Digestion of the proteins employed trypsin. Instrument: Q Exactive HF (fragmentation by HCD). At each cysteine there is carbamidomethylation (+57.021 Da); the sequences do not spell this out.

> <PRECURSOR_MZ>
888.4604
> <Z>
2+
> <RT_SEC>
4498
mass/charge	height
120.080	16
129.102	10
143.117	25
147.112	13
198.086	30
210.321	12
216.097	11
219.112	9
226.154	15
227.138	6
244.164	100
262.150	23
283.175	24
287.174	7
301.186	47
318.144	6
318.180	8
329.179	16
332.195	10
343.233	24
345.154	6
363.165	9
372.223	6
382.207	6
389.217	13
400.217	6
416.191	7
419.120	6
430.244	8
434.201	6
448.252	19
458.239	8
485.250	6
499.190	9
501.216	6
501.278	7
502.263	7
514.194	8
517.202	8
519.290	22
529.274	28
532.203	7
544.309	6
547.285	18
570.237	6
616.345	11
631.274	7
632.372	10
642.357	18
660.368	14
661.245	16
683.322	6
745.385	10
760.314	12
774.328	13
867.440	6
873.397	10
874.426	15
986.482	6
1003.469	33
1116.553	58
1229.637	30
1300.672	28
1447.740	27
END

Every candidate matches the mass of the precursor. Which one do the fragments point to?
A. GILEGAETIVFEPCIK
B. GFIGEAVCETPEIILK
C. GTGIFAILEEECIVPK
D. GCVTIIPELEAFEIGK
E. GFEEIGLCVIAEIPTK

C (GTGIFAILEEECIVPK).

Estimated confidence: 99%
Labelled peaks: 147.11 [y1], 244.16 [y2], 343.23 [y3], 616.35 [y5], 745.39 [y6], 874.43 [y7], 1003.47 [y8], 1116.55 [y9], 1229.64 [y10], 1300.67 [y11], 1447.74 [y12], 216.10 [b3], 329.18 [b4], 547.29 [b6], 660.37 [b7], 129.10 [y1-H2O], 226.15 [y2-H2O], 227.14 [y2-NH3], 198.09 [b3-H2O], 458.24 [b5-H2O], 529.27 [b6-H2O], 642.36 [b7-H2O], 301.19 [a4], 519.29 [a6], 632.37 [a7], 219.11 [internal-FA], 318.18 [internal-GIF], 332.20 [internal-IFA], 389.22 [internal-GIFA], 419.12 [internal-EEC], 501.22 [internal-LEEE], 532.20 [internal-EECI], 120.08 [Imm-F]